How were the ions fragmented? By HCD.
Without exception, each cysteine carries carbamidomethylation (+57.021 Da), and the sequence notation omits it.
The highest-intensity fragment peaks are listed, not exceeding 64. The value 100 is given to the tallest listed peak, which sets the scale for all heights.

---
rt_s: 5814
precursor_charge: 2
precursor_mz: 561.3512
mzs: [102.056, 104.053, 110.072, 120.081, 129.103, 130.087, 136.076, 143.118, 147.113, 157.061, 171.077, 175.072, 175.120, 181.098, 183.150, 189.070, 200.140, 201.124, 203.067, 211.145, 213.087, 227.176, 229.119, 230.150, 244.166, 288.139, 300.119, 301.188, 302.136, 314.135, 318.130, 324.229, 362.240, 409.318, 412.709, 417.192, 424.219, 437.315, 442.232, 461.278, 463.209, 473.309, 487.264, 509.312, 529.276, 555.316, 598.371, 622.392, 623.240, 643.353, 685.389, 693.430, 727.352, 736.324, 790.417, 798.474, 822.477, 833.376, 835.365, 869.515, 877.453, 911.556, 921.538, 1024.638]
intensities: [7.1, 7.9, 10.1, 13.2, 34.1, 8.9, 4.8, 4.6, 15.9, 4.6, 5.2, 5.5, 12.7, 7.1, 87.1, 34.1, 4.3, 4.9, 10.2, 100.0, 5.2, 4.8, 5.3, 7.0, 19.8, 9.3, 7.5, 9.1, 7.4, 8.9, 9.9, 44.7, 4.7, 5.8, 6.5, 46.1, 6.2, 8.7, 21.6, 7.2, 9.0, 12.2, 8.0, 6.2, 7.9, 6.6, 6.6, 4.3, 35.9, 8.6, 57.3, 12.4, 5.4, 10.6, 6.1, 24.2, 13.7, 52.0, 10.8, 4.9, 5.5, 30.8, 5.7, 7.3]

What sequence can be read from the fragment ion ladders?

Taking the precursor at m/z 561.3512 with its charge of 2+, we get a neutral mass of 1120.688 Da.

y ladder from the C-terminus, baseline water + proton = 19.018:
y1 147.113: +128.095 = K
y2 244.166: +97.053 = P
y4 473.309: +229.143 = a gap that may be K + T (this step gives no order)
y6 685.389: +212.080 = a gap that may be D + P (this step gives no order)
y7 798.474: +113.085 = L/I
y8 911.556: +113.082 = L/I
y9 1024.638: +113.082 = L/I
MH+ - last y ion: 97.06 = P

b ladder, starting at 1.007 for a proton, read from the N-terminus:
b2 211.145: +210.138 = a gap that may be L/I + P (this step gives no order)
b3 324.229: +113.084 = L/I
b4 437.315: +113.086 = L/I

So far the sequence reads PLLL<212.080><229.143>PK, with masses in place of the unread parts. Read L as L or I.

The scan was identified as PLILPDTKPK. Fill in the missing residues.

The gap of 212.080 is PD, calculated 212.080.
The gap of 229.143 is TK, calculated 229.143.
Peptide mass: 1120.686 Da (calculated).

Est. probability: 0.99
Labelled peaks:
y1-H2O: 129.103
y1-NH3: 130.087
y1: 147.113
a2: 183.150
b2: 211.145
int. PD: 213.087
int. LI: 227.176
int. TK: 230.150
y2: 244.166
int. PDT: 314.135
b3: 324.229
a4: 409.318
b4: 437.315
int. PDTK: 442.232
y4: 473.309
y6: 685.389
y7: 798.474
y8: 911.556
y9: 1024.638